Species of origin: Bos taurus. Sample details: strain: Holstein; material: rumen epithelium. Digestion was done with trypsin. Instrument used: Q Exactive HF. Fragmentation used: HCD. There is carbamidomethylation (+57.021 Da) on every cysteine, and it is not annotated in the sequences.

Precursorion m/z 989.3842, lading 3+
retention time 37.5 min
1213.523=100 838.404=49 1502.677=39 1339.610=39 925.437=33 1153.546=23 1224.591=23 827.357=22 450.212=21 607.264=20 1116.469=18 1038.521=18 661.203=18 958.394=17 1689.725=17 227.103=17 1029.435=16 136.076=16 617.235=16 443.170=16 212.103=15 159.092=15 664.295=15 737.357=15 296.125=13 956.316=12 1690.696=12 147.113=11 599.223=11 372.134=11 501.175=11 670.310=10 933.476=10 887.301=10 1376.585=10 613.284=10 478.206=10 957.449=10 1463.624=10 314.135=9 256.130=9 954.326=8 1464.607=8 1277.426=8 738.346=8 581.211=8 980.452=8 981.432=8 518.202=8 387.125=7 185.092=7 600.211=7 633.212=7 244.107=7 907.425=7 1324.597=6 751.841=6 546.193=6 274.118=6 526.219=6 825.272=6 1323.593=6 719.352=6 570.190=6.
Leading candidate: SSPNCAPECNCPESYPSAMYCDELK
Assignment confidence: very high
Modifications: only the fixed ones; Calculated mass: 2965.1333 Da; Precursor error: -0.9 ppm; Intensity explained: 44%; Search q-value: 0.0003
Explained peaks:
- y1, 147.113
- y5, 664.295
- y6, 827.357
- y7, 958.394
- y8, 1029.435
- y9, 1116.469
- y10, 1213.523
- y10 2+, 607.264
- y11, 1376.585
- y12, 1463.624
- y14, 1689.725
- b5, 546.193
- b6, 617.235
- b11, 1277.426
- b6-H2O, 599.223
- b6-NH3, 600.211
- a5, 518.202
- int(PSA), 256.130
- int(PES-H2O), 296.125
- int(PES), 314.135
- int(PNC), 372.134
- int(PNCA), 443.170
- int(PECN), 501.175
- int(PECNC), 661.203
- imm. Y, 136.076